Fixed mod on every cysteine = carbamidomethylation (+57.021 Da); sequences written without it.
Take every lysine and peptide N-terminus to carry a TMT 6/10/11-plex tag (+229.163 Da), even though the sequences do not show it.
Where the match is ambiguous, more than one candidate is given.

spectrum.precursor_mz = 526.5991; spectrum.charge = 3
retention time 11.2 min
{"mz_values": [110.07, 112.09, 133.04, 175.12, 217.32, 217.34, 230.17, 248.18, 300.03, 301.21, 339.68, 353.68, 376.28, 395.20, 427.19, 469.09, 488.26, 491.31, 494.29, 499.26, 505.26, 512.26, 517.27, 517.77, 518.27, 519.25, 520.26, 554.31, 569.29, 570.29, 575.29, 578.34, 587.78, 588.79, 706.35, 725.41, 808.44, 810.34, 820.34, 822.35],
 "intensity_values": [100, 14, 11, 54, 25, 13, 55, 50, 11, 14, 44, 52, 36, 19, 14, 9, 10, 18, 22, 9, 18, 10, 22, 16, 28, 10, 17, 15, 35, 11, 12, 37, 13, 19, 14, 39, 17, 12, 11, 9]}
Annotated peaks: 376.28 = y1, 491.31 = y2, 578.34 = y3, 725.41 = y4, 505.26 = y6 2+, 569.29 = b3, 706.35 = b4, 353.68 = b4 2+, 427.19 = b5 2+, 808.44 = y5-CH4SO, 110.07 = H immonium, 230.17 = cleaved tag
Candidates, best first:
1) HSDHM(ox)FSDK	0.99
Elemental formula: C62[13C]8H106N16[15N]2O21S
Precursor error: +2.8 ppm
Source protein: AMP deaminase 3 (Ampd3, O09178)
Protein positions: 530-538
Residues the ladder does not order: H1-D3

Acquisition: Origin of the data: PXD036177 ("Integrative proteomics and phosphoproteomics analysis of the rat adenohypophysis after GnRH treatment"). Taxonomy: Rattus norvegicus. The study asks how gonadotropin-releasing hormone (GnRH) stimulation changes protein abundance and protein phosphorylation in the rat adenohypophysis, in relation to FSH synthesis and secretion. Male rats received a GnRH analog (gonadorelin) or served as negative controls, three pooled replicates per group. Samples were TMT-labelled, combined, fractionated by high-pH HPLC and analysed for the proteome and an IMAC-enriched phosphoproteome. Adenohypophysis lysed in 8 M urea, reduced, alkylated, trypsin digested, TMT labelled, high-pH reverse-phase fractionated, IMAC phosphopeptide enrichment; EASY-nLC 1200 nanoLC coupled to Q Exactive HF-X, DDA, MaxQuant. Protease for the digest: trypsin. The data were collected using HCD fragmentation.